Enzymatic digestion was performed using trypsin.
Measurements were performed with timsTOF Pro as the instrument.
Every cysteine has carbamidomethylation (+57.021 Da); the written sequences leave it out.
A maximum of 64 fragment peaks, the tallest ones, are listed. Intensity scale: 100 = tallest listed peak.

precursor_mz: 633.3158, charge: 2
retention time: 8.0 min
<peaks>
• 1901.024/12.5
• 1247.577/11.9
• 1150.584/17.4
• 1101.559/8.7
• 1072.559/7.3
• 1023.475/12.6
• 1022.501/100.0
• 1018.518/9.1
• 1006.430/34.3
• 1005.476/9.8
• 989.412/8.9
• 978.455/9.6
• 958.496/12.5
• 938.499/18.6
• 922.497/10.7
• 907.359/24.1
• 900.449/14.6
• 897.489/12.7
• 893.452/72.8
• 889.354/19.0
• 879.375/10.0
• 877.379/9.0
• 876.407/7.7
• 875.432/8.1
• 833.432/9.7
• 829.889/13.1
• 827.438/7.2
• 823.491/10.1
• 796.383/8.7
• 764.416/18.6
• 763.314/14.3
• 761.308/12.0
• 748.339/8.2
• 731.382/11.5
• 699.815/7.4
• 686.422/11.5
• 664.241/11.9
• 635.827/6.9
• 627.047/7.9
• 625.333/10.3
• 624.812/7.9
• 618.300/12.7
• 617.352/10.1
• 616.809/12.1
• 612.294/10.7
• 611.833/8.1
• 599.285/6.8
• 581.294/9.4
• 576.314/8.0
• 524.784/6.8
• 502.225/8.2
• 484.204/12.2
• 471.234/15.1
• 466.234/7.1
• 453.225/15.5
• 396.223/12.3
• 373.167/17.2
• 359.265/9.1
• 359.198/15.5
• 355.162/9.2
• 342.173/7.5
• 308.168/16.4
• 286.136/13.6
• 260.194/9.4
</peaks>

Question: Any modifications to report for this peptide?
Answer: The answer is no.

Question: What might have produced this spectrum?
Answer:
#1 DKEEFEEVLK [0.99]

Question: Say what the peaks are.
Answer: y8 = 1022.50 | y7 = 893.45 | b8 = 1006.43 | b7 = 907.36 | b7-H2O = 889.35 | y6 = 764.42 | y9 = 1150.58 | b3 = 373.17 | b4-H2O = 484.20 | b6-NH3 = 761.31 | y5 = 617.35 | y8-NH3 = 1005.48 | y2 = 260.19 | b3-H2O = 355.16 | y3 = 359.27 | b8-NH3 = 989.41 | y7-H2O = 875.43 | prec-NH3^2 = 624.81

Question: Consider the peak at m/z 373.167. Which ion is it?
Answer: The signal at m/z 373.167 is annotated b3: the first 3 residues (DKE), charge 1+.

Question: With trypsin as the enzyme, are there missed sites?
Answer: 1: after K2.